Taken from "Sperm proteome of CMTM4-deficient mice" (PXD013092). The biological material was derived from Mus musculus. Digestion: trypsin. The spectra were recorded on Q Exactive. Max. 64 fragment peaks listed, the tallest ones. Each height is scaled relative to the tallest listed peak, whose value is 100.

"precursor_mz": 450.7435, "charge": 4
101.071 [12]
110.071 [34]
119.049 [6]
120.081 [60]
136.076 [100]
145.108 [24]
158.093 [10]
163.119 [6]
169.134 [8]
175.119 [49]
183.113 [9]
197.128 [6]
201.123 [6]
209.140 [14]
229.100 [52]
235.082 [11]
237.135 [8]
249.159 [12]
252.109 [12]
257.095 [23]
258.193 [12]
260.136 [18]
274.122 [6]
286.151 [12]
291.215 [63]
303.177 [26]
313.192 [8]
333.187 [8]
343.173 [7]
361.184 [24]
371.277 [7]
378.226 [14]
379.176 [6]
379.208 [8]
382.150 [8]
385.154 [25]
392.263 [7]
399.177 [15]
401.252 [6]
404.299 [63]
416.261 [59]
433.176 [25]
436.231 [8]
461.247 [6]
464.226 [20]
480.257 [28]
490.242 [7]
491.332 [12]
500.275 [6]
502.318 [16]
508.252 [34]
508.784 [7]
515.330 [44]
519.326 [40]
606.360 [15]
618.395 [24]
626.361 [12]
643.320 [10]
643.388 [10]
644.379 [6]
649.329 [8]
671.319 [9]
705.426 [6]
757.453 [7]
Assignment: (+144.10)-DTFYIFNHVDIK(+144.10)
Estimated probability: 99%
Mods: an iTRAQ 4-plex tag on the N-terminus and an iTRAQ 4-plex tag on K12; Calculated mass: 1798.9498 Da; Precursor mass error: -2.7 ppm; Matched intensity: 51%; Bonds covered: 10 of 11; Protein match: Transmembrane 9 superfamily member 2 (Tm9sf2, P58021); Location: 203-214; Measured neutral mass: 1798.945 Da
Peaks accounted for: 110.071: immonium H, 120.081: immonium F, 136.076: immonium Y, 145.108: intact tag, 209.140: int(HV-CO), 237.135: int(HV), 252.109: int(NH), 260.136: b1, 291.215: y1, 333.187: a2, 343.173: b2-H2O, 361.184: b2, 378.226: y5^2+, 399.177: int(FNH), 404.299: y2, 480.257: a3, 490.242: b3-H2O, 500.275: y7-NH3^2+, 508.252: b3, 508.784: y7^2+, 519.326: y3, 618.395: y4, 643.320: a4, 671.319: b4